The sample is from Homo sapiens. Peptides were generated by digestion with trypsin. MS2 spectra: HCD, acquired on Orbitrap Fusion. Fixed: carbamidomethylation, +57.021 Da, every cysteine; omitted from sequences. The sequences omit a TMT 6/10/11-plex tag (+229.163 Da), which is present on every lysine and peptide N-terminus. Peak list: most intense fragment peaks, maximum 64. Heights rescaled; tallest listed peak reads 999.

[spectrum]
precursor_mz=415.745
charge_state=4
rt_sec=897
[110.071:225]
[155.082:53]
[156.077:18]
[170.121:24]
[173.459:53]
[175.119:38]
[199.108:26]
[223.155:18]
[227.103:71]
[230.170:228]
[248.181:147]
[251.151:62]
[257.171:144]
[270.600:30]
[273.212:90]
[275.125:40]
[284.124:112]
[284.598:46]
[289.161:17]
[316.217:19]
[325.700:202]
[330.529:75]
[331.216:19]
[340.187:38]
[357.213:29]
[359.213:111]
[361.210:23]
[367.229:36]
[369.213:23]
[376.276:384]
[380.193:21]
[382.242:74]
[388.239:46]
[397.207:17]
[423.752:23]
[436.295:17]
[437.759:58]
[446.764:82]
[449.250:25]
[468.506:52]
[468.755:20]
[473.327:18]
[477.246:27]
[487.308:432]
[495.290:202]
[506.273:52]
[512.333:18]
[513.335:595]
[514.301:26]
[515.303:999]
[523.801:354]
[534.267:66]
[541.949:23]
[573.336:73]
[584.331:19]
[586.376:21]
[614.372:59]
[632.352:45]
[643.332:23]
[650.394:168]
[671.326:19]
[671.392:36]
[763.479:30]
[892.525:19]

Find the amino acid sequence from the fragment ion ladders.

The precursor m/z of 415.745 at charge 4+ translates to a neutral mass of 1658.951 Da.

y-ion ladder, read starting at the C-terminus, from H2O plus a proton (19.018):
y1 376.276: +357.258 = K(+229.16)
y2 513.335: +137.059 = H
y3 650.394: +137.059 = H
y4 763.479: +113.085 = L/I
y5 892.525: +129.046 = E
Gap between the last y ion and the whole peptide (MH+): 767.43 = an unresolved gap

b series, reading in from the N-terminus, initial value a proton (1.007):
b1 359.213: +358.206 = E with the terminal +229.16
b 515.303: +156.090 = tentatively R, or G + V, order unknown
b 614.372: +99.069 = V
b 671.392: +57.020 = G

The complement of y 892.525 lies 97.05 from b 671.392: P

These singly charged ions give only part of the sequence: E[gap 156.090]VGPELHHK. Any L could be I.

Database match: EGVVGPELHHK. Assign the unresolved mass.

Gap 156.090 -> GV (156.090)
Total: 1658.951 Da calculated, 1658.951 Da from the precursor.

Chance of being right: 0.99
Peak identities: 110.071 -> imm. H; 155.082 -> int. GP; 199.108 -> int. PE-CO; 223.155 -> int. LH-CO; 227.103 -> int. PE; 230.170 -> intact tag; 251.151 -> int. LH; 257.171 -> y2^2; 275.125 -> int. HH; 284.124 -> int. GPE; 325.700 -> y3^2; 330.529 -> y6^3; 331.216 -> a1; 340.187 -> int. PEL; 359.213 -> b1; 376.276 -> y1; 380.193 -> int. ELH; 382.242 -> y4^2; 388.239 -> a2; 397.207 -> int. GPEL; 437.759 -> y5-H2O^2; 446.764 -> y5^2; 477.246 -> int. PELH; 487.308 -> a3; 495.290 -> y6^2; 513.335 -> y2; 515.303 -> b3; 523.801 -> y7^2; 573.336 -> y8^2; 586.376 -> a4; 614.372 -> b4; 650.394 -> y3; 671.392 -> b5; 763.479 -> y4; 892.525 -> y5